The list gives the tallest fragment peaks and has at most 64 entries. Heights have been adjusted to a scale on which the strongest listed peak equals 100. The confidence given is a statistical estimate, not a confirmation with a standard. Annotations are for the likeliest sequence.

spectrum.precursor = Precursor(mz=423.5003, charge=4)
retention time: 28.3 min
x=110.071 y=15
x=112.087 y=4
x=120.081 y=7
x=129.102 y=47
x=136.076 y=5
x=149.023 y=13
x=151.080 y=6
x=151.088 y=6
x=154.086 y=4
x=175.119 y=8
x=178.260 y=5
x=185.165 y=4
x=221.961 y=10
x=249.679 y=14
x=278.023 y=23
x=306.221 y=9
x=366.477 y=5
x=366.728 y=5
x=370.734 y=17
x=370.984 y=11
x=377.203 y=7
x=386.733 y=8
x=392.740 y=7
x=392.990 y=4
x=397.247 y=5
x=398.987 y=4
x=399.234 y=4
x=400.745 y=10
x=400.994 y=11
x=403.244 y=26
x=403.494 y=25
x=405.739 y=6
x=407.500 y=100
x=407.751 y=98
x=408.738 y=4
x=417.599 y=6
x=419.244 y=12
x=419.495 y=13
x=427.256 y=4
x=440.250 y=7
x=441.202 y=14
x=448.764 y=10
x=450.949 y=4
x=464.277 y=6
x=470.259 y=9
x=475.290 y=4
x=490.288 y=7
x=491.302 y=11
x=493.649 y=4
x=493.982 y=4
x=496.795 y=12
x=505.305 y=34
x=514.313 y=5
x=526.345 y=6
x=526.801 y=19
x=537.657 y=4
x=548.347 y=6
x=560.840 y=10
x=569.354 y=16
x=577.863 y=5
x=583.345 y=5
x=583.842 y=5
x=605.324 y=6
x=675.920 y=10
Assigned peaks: 175.119 y1, 399.234 y5^2, 448.764 y6^2, 505.305 y7^2, 569.354 y8^2, 417.599 y9^3, 441.202 b3, 440.250 y6-17^2, 496.795 y7-17^2, 560.840 y8-17^2, 377.203 b3-64, 490.288 b4-64, 407.500 prec-64^4, 419.244 prec-17^4, 110.071 immonium H, 112.087 immonium R-17, 120.081 immonium F, 136.076 immonium Y, 407.751 prec-64^4 isotope, 419.495 prec-17^4 isotope
Candidate: M(+15.99)RHLKIVYRRFR
Probability correct: 0.99
Cleavages seen: 6 of 11
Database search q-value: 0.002
From protein: Large ribosomal subunit protein eL37 (RPL37, P61927)
Neutral mass: 1689.972 Da
Order not fixed by the main ion series: M1-H3, Y8-F11

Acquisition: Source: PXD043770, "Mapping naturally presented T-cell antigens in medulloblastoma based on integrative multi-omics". Sample: Homo sapiens. Sample details: material: brain tumor tissue; clinical group: medulloblastoma; extract: HLA class II immunoprecipitation (Tü39 and L243). Digestion enzyme: none used. Measured on Orbitrap Fusion Lumos (HCD).